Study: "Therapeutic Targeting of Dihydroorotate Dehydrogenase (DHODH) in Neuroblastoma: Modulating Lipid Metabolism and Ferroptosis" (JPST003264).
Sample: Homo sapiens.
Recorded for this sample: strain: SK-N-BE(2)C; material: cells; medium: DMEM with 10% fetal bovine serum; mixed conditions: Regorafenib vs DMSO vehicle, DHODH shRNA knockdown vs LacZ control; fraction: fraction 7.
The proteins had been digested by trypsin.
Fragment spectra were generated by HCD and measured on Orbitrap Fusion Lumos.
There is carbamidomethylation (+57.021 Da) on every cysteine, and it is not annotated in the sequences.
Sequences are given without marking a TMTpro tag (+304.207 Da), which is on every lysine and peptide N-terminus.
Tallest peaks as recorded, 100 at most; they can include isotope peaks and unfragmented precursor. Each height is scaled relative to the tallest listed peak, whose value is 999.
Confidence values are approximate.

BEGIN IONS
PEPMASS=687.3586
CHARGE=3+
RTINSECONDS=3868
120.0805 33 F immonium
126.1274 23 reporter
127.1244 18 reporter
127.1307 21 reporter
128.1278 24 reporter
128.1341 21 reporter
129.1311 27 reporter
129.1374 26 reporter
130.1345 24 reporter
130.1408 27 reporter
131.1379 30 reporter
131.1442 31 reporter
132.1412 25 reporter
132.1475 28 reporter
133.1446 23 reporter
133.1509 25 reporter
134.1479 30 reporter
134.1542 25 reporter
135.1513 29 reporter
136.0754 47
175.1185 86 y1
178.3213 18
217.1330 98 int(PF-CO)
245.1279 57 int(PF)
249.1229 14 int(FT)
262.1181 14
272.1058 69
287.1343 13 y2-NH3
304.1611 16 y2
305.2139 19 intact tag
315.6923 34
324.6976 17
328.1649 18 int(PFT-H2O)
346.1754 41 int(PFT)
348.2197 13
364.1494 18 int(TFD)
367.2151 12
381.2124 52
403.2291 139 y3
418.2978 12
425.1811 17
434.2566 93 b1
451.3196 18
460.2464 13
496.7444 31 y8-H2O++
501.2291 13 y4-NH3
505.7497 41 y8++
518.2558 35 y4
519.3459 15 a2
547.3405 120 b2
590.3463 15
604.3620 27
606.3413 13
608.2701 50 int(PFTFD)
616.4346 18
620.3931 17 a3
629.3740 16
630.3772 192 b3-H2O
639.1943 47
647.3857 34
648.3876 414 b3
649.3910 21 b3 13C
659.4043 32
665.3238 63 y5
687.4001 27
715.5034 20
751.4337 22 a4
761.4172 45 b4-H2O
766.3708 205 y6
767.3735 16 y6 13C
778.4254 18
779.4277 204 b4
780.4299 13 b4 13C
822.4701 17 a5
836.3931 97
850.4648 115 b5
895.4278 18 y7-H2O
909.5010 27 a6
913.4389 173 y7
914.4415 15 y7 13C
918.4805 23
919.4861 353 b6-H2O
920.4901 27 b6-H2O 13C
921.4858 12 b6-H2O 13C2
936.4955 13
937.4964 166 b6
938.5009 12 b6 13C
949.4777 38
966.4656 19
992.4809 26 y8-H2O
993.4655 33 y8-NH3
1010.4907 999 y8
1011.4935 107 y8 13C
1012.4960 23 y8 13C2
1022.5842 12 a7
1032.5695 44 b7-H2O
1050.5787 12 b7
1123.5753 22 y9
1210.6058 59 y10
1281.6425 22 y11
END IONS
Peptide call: ELTMASLPFTFDVER [high]
PTMs: only the fixed ones
Molecular formula: C87[13C]7H147N19[15N]2O28S
Theoretical neutral mass: 2059.0621 Da
Matched intensity: 86%
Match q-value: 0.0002
Source protein: 5'-3' exoribonuclease 2 (XRN2, Q9H0D6)
Residues: 316-330
Species: Homo sapiens